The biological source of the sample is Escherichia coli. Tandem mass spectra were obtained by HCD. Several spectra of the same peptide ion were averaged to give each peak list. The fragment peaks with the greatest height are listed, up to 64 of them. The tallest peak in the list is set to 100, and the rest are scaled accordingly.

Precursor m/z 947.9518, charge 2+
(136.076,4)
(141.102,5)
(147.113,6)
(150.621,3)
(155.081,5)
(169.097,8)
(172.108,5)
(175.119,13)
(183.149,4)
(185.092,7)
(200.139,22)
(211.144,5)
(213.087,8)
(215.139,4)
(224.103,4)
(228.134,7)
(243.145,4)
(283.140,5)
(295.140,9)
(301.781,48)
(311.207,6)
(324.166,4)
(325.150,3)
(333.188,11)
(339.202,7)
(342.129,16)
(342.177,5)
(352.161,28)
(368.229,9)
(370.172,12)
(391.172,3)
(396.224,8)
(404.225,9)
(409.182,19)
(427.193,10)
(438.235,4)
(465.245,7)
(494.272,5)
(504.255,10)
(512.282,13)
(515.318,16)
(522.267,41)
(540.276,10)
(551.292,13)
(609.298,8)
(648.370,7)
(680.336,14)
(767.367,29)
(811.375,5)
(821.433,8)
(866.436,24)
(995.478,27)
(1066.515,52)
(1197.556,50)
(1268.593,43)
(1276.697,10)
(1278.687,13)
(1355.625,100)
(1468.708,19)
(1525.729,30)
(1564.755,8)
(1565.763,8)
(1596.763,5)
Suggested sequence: GSGPAGLSAMAEVSEFAGTR - 99%
Modified residues: none
Explained intensity: 69%
Taxon: Escherichia coli
Assignments: 141.10 = internal PA-CO; 155.08 = internal GP; 169.10 = internal PA; 175.12 = y1; 283.14 = internal GPAG; 333.19 = y3; 339.20 = internal PAGL; 342.18 = a5; 352.16 = b5-H2O; 370.17 = b5; 404.23 = y4; 409.18 = b6-H2O; 427.19 = b6; 512.28 = a7; 522.27 = b7-H2O; 540.28 = b7; 551.29 = y5; 609.30 = b8-H2O; 680.34 = y6; 767.37 = y7; 811.38 = b10-H2O; 866.44 = y8; 995.48 = y9; 1066.52 = y10; 1197.56 = y11; 1268.59 = y12; 1355.63 = y13; 1468.71 = y14; 1525.73 = y15; 1596.76 = y16